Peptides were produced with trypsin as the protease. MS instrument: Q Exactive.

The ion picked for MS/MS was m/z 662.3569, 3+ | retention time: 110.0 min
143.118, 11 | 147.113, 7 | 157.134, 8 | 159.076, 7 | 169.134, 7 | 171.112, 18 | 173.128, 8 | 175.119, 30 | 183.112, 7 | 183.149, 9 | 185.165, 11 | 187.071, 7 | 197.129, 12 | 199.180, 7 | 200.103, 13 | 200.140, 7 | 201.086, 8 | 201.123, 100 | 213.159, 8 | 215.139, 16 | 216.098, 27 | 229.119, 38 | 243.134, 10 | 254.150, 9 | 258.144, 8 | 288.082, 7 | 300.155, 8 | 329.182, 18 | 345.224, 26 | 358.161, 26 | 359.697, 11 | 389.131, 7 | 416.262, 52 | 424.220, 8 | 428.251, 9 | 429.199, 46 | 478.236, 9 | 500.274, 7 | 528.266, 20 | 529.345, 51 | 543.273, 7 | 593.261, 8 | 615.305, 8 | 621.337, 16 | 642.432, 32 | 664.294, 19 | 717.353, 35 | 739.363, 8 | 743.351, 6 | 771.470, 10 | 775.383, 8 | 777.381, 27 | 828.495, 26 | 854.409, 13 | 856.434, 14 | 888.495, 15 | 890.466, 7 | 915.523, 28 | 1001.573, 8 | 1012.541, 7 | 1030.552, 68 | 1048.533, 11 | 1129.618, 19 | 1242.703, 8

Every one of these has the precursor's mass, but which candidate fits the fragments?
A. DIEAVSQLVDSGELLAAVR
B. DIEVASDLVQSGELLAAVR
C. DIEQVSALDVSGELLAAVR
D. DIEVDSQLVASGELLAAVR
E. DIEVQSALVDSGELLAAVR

Option A. The b and y ion matches total 18 for A, 12 for B, 14 for C, 10 for D and 15 for E.

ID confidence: very strong
Matched peaks:
201.123	a2
1030.552	y10
416.262	y4
529.345	y5
429.199	b4
229.119	b2
642.432	y6
175.119	y1
915.523	y9
216.098	internal SQ
358.161	b3
828.495	y8
345.224	y3
528.266	b5
1129.618	y11
329.182	internal SQL
171.112	internal AV
215.139	internal IE-CO
856.434	b8
185.165	internal LV-CO
143.118	internal AV-CO
243.134	internal IE
771.470	y7
428.251	internal VSQL
201.086	internal EA
300.155	internal EAV
1242.703	y12
213.159	internal LV
258.144	internal AVS
615.305	b6
187.071	internal GE
500.274	a5
1012.541	y10-H2O
159.076	internal GE-CO
389.131	internal DSGE
743.351	b7